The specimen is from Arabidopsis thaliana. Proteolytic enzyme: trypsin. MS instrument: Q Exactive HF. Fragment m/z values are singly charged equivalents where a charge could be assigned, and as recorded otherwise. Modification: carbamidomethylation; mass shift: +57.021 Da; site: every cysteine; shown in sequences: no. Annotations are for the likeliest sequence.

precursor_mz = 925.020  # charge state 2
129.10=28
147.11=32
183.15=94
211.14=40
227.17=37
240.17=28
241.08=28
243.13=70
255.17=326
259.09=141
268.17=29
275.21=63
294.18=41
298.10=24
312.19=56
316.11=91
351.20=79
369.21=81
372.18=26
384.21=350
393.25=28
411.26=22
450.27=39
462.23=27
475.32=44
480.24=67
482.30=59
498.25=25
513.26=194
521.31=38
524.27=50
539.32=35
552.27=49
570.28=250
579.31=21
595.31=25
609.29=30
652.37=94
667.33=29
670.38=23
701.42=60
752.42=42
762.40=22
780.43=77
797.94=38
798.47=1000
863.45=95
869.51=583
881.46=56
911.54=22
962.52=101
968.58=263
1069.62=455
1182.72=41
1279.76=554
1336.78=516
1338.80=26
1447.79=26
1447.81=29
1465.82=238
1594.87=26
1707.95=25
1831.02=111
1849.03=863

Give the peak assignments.
147.11 -> y1+, 275.21 -> y2+, 475.32 -> y4+, 701.42 -> y6+, 798.47 -> y7+, 869.51 -> y8+, 968.58 -> y9+, 1069.62 -> y10+, 1182.72 -> y11+, 1279.76 -> y12+, 1336.78 -> y13+, 1465.82 -> y14+, 1594.87 -> y15+, 797.94 -> y15++, 1707.95 -> y16+, 255.17 -> b2+, 384.21 -> b3+, 513.26 -> b4+, 570.28 -> b5+, 667.33 -> b6+, 881.46 -> b8+, 129.10 -> y1-H2O+, 1447.81 -> y14-H2O+, 552.27 -> b5-H2O+, 762.40 -> b7-H2O+, 863.45 -> b8-H2O+, 962.52 -> b9-H2O+, 227.17 -> a2+, 1849.03 -> prec+, 183.15 -> internal PI-CO, 211.14 -> internal PI, 241.08 -> internal EE-H2O, 243.13 -> internal IE, 259.09 -> internal EE, 268.17 -> internal GPI, 294.18 -> internal PIT-H2O, 298.10 -> internal EEG-H2O, 312.19 -> internal PIT, 316.11 -> internal EEG, 369.21 -> internal GPIT, 372.18 -> internal IEE, 411.26 -> internal PITV, 482.30 -> internal PITVA, 524.27 -> internal PPETV, 652.37 -> internal PPETVK

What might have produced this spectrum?
(fo)-IIEEGPITVAPPETVKK
Est. probability: 90%